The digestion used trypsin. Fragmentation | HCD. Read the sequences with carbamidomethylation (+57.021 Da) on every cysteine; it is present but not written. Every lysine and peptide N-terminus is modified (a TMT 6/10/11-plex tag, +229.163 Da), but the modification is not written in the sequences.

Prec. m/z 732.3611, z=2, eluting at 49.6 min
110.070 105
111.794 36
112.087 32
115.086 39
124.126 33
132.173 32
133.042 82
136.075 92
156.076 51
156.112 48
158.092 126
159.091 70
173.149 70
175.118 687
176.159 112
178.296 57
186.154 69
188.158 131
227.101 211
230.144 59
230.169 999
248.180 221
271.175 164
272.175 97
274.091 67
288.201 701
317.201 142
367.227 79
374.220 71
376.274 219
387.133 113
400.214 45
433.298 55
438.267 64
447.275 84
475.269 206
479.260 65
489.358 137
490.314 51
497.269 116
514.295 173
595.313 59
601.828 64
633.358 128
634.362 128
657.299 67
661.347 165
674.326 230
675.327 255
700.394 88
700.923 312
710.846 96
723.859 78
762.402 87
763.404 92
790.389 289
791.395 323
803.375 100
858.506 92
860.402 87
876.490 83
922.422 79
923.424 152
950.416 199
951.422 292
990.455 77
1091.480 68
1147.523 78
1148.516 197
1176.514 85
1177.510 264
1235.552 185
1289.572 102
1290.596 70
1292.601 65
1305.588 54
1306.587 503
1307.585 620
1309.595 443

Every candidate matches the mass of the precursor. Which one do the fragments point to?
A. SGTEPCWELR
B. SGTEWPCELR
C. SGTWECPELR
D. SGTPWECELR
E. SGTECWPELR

C, that is, SGTWECPELR. Count the b and y ions that match: 8 for A, 10 for B, 13 for C, 7 for D and 10 for E.

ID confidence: almost certain
Peaks accounted for: 175.118 = y1, 288.201 = y2, 514.295 = y4, 674.326 = y5, 803.375 = y6, 1147.523 = y9, 317.201 = b1, 374.220 = b2, 475.269 = b3, 661.347 = b4, 790.389 = b5, 950.416 = b6, 1176.514 = b8, 158.092 = y1-NH3, 271.175 = y2-NH3, 400.214 = y3-NH3, 497.269 = y4-NH3, 657.299 = y5-NH3, 447.275 = a3, 922.422 = a6, 1148.516 = a8, 387.133 = int(ECP), 112.087 = imm R-NH3, 133.042 = imm C(cam), 159.091 = imm W, 230.169 = intact tag